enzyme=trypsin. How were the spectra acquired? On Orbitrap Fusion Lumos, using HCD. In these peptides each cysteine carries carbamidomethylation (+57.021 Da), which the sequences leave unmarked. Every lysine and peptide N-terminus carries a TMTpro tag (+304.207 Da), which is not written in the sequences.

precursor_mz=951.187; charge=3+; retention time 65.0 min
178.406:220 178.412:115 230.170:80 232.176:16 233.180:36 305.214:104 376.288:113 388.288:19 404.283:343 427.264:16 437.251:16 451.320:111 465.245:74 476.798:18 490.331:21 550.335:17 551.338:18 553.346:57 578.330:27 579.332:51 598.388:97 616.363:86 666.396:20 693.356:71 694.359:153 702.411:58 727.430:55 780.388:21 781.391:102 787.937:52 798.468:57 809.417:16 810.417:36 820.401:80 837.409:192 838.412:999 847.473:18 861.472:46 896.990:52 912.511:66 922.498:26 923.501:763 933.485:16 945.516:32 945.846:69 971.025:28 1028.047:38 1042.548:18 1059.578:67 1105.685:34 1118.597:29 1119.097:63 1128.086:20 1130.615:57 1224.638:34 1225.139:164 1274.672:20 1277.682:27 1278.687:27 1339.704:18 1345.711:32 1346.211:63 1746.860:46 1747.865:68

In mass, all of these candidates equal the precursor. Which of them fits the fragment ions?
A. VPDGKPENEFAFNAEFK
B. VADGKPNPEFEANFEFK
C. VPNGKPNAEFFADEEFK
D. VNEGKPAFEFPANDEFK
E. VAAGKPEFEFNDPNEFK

A - VPDGKPENEFAFNAEFK. The counts of b and y ions that match are 19 for A, 9 for B, 8 for C, 5 for D and 5 for E.

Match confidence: very high, 99%
Annotation: 451.320: y1; 598.388: y2; 727.430: y3; 798.468: y4; 912.511: y5; 1059.578: y6; 1130.615: y7; 1277.682: y8; 1746.860: y12; 1118.597: y14^2; 1224.638: y16^2; 404.283: b1; 616.363: b3; 1105.685: b5; 553.346: b5^2; 666.396: b7^2; 787.937: b9^2; 861.472: b10^2; 896.990: b11^2; 1042.548: y6-NH3; 376.288: a1; 945.516: prec-NH3^3; 702.411: internal-PDGK; 305.214: whole tag; 945.846: prec-NH3^3 isotope; 1119.097: y14^2 isotope; 1278.687: y8 isotope; 1747.865: y12 isotope